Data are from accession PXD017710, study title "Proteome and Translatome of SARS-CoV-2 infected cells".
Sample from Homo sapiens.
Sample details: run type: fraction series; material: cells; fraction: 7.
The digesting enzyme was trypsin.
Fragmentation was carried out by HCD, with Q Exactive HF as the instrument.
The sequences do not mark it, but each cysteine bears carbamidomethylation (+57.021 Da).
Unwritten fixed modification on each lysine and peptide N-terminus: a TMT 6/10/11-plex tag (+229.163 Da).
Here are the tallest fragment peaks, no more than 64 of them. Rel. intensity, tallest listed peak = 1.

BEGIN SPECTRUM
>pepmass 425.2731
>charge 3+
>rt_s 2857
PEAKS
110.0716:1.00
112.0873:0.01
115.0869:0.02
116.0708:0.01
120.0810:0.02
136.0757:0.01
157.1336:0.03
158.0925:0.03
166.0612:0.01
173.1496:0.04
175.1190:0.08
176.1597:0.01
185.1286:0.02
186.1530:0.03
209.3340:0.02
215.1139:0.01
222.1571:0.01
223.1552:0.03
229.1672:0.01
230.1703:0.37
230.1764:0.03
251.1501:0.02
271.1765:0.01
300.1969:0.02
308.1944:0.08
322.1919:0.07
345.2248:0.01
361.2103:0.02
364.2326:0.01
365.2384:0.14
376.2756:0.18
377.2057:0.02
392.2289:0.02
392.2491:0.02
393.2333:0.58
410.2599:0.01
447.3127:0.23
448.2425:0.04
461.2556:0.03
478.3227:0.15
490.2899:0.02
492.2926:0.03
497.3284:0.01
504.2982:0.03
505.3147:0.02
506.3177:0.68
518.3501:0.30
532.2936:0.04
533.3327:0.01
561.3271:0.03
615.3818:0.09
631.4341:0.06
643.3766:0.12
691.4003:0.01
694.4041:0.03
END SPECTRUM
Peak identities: 376.2756 y1; 447.3127 y2; 518.3501 y3; 631.4341 y4; 393.2333 b1; 506.3177 b2; 643.3766 b3; 322.1919 b3++; 365.2384 a1; 478.3227 a2; 615.3818 a3; 157.1336 internal LA-CO; 185.1286 internal LA; 223.1552 internal LH-CO; 251.1501 internal LH; 364.2326 internal LHL; 110.0716 H immonium; 136.0757 Y immonium; 230.1703 whole tag
Sequence: YLHLAAK (99%)
Elemental formula: C55[13C]8H102N12[15N]2O13
Calculated mass: 1272.7960 Da
Share of listed intensity explained: 83%
Bond coverage: 6 of 6
Source protein: ATP-dependent RNA helicase DHX29 (DHX29, Q7Z478)
Protein positions: 264-270
Organism: Homo sapiens
Neutral mass: 1272.797 Da
Order not fixed by the main ion series: none